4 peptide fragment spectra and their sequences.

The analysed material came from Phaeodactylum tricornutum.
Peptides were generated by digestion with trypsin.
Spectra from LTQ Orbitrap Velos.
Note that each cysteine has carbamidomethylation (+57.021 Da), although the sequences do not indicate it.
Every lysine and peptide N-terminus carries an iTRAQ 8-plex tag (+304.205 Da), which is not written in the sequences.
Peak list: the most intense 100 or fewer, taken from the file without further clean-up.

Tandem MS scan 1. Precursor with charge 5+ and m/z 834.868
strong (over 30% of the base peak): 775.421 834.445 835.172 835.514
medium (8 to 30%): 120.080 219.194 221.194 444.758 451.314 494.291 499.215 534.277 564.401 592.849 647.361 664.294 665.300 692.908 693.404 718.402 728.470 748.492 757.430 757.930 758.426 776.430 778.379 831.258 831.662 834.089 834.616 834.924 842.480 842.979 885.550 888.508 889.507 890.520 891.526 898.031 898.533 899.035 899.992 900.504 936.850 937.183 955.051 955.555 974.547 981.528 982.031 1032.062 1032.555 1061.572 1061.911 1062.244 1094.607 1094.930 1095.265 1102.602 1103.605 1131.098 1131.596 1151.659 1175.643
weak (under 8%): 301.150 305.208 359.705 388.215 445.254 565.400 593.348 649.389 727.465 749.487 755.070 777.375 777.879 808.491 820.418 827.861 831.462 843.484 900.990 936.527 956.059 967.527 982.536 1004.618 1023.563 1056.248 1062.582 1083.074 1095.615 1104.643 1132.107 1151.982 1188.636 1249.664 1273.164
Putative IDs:
  DNIAGLVDFLKNPTTYDGLESIAEVHPSIK as its M+1 isotope 99%
Modified residues: only the fixed ones | Monoisotopic mass: 4168.2824 Da | Explained intensity: 50% | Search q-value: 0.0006
Fragment matches: 451.314 -> y1; 534.277 -> b2; 564.401 -> y2; 565.400 -> y2 M+1; 592.849 -> y8++; 593.348 -> y8++ M+1; 647.361 -> b3; 649.389 -> y9++; 692.908 -> y10++; 693.404 -> y10++ M+1; 718.402 -> b4; 748.492 -> y4; 757.430 -> y11++; 757.930 -> y11++ M+1; 758.426 -> y11++ M+2; 775.421 -> b5; 776.430 -> b5 M+1; 831.258 -> parent-NH3^5; 831.462 -> parent-NH3^5 M+1; 831.662 -> parent-NH3^5 M+2; 842.480 -> y13++; 842.979 -> y13++ M+1; 843.484 -> y13++ M+2; 885.550 -> y5; 888.508 -> b6; 889.507 -> b6 M+1; 898.031 -> b11++; 898.533 -> b11++ M+1; 899.035 -> b11++ M+2; 899.992 -> y14++; 936.527 -> y20+++; 955.051 -> b12++; 955.555 -> b12++ M+1; 956.059 -> b12++ M+2; 981.528 -> y15++; 982.031 -> y15++ M+1; 982.536 -> y15++ M+2; 1032.062 -> y16++; 1032.555 -> y16++ M+1; 1061.572 -> y23+++; 1061.911 -> y23+++ M+1; 1062.244 -> y23+++ M+2; 1062.582 -> y23+++ M+3; 1094.607 -> y24+++; 1102.602 -> b8; 1103.605 -> b8 M+1; 1104.643 -> b15++; 1131.098 -> y18++; 1131.596 -> y18++ M+1; 1132.107 -> y18++ M+2; 1249.664 -> b9

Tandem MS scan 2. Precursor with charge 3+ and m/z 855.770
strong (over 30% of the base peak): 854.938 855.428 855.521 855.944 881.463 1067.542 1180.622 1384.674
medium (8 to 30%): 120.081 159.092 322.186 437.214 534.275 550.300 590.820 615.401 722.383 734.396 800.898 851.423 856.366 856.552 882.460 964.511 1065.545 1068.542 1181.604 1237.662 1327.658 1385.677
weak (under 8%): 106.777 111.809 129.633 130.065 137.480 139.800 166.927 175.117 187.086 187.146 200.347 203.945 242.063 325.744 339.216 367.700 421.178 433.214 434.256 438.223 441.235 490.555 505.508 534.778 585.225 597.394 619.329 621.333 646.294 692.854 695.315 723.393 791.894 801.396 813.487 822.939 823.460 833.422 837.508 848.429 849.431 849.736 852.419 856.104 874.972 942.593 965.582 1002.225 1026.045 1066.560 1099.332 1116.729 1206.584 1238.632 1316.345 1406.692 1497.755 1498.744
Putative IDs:
  ETQAFWIGFDTLETALDFR as its M+1 isotope 99%
Modified residues: only the fixed ones | Monoisotopic mass: 2563.2902 Da | Explained intensity: 39% | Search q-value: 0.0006
Fragment matches: 159.092 -> W immonium; 175.117 -> y1; 322.186 -> y2; 434.256 -> b1; 437.214 -> y3; 550.300 -> y4; 621.333 -> y5; 722.383 -> y6; 723.393 -> y6 M+1; 734.396 -> b4; 833.422 -> y7-H2O; 851.423 -> y7; 852.419 -> y7 M+1; 881.463 -> b5; 882.460 -> b5 M+1; 964.511 -> y8; 1065.545 -> y9; 1067.542 -> b6; 1068.542 -> b6 M+1; 1180.622 -> b7; 1237.662 -> b8; 1327.658 -> y11; 1384.674 -> y12; 1385.677 -> y12 M+1; 1497.755 -> y13

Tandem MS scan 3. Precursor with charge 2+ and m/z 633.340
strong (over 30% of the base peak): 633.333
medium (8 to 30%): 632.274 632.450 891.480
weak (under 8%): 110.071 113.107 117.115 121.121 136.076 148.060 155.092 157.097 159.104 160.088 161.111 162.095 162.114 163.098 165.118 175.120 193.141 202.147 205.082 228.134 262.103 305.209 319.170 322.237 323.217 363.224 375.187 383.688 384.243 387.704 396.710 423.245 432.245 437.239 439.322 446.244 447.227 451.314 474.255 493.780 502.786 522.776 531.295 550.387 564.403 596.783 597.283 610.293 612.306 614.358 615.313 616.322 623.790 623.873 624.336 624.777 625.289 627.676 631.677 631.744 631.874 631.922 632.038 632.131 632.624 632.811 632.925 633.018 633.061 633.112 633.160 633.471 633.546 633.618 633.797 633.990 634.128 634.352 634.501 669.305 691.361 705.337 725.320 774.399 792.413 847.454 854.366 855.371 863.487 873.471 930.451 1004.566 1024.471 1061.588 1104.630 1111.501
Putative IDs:
  SNANTVIGGE 99%
Modified residues: only the fixed ones | Monoisotopic mass: 1264.6566 Da | Explained intensity: 52%
Fragment matches: 113.107 -> reporter; 117.115 -> reporter; 121.121 -> reporter; 148.060 -> y1; 205.082 -> y2; 228.134 -> int(IGG); 262.103 -> y3; 375.187 -> y4; 474.255 -> y5; 633.333 -> parent++; 691.361 -> b4; 774.399 -> b5-H2O; 792.413 -> b5; 863.487 -> a6; 873.471 -> b6-H2O; 891.480 -> b6; 1004.566 -> b7; 1061.588 -> b8

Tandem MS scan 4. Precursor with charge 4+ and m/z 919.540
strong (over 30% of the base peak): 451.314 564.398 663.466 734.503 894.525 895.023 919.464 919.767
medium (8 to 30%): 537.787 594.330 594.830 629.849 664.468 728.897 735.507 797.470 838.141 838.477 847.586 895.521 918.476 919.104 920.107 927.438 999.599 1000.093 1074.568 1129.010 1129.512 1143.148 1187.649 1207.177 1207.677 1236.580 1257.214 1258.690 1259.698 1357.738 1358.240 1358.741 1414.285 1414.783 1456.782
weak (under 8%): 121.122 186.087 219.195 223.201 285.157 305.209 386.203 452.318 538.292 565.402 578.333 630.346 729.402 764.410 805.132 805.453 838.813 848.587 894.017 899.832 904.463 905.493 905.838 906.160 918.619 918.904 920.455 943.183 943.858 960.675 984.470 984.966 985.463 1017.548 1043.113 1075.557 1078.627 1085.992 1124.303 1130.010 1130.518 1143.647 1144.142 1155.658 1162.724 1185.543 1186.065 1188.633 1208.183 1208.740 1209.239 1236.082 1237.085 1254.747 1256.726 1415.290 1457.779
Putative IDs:
  LNEADGLGIAPKPLSAEQVSDLIAVLK as its M+1 isotope 99%
Modified residues: only the fixed ones | Monoisotopic mass: 3673.1434 Da | Explained intensity: 52% | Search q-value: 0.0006
Fragment matches: 121.122 -> reporter; 305.209 -> whole tag; 451.314 -> y1; 452.318 -> y1 M+1; 564.398 -> y2; 565.402 -> y2 M+1; 663.466 -> y3; 664.468 -> y3 M+1; 734.503 -> y4; 735.507 -> y4 M+1; 847.586 -> y5; 848.587 -> y5 M+1; 894.525 -> b12++; 895.023 -> b12++ M+1; 895.521 -> b12++ M+2; 904.463 -> b6; 960.675 -> y6; 999.599 -> b14++; 1000.093 -> b14++ M+1; 1017.548 -> b7; 1043.113 -> b15++; 1074.568 -> b8; 1078.627 -> b16++; 1143.148 -> b17++; 1143.647 -> b17++ M+1; 1144.142 -> b17++ M+2; 1162.724 -> y8; 1187.649 -> b9; 1207.177 -> b18++; 1207.677 -> b18++ M+1; 1208.183 -> b18++ M+2; 1208.740 -> y17++; 1209.239 -> y17++ M+1; 1256.726 -> b19++; 1258.690 -> b10; 1259.698 -> b10 M+1; 1357.738 -> b21++; 1358.240 -> b21++ M+1; 1358.741 -> b21++ M+2; 1414.285 -> b22++; 1414.783 -> b22++ M+1; 1415.290 -> b22++ M+2